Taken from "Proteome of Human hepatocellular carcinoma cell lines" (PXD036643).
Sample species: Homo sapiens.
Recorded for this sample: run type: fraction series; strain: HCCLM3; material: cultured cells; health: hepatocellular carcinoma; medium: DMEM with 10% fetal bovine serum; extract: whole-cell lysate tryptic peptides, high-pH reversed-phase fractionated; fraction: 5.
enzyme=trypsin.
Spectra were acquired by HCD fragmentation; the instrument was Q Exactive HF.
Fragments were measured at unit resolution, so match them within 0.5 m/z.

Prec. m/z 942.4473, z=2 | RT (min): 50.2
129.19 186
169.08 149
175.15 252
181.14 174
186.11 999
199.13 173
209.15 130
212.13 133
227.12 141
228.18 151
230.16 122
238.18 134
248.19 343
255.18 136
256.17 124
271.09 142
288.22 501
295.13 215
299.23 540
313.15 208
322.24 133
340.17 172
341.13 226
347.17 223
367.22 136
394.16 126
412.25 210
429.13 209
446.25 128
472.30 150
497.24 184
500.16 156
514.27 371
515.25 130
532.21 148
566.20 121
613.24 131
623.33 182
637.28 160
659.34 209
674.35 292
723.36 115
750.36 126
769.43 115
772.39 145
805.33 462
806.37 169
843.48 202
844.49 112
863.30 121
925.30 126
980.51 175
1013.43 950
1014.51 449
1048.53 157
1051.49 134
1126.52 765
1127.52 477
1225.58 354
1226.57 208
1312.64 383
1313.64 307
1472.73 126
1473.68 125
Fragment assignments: y1 (175.15); y2 (288.22); y4 (514.27); y5 (674.35); y6 (805.33); y8 (1013.43); y9 (1126.52); y10 (1225.58); y10++ (613.24); y11 (1312.64); y12 (1472.73); b5 (412.25); b7 (659.34); y2-NH3 (271.09); y4-NH3 (497.24); b5-H2O (394.16); a2 (129.19); a3 (186.11); a11 (1051.49); y4 isotope (515.25); y6 isotope (806.37); y8 isotope (1014.51); y9 isotope (1127.52); y10 isotope (1226.57); y11 isotope (1313.64); y12 isotope (1473.68)
Proposed peptide: VGGPTC[+57.0215]SVIAHMC[+57.0215]PEIR, 0.99
Mods: carbamidomethylation on C6 and carbamidomethylation on C13
Elemental formula: C78H130N24O24S3
Theoretical neutral mass: 1882.8852 Da
Precursor error: -2.7 ppm
Backbone bonds with an ion: 10 of 16
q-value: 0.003
Protein match: UDP-glucose 6-dehydrogenase (UGDH, O60701)
Location: 15-31
Taxon: Homo sapiens
Measured neutral mass: 1882.880 Da
Cleavage: one end was not made by the enzyme
Order not fixed by the main ion series: V1-T5, A10-H11, P14-E15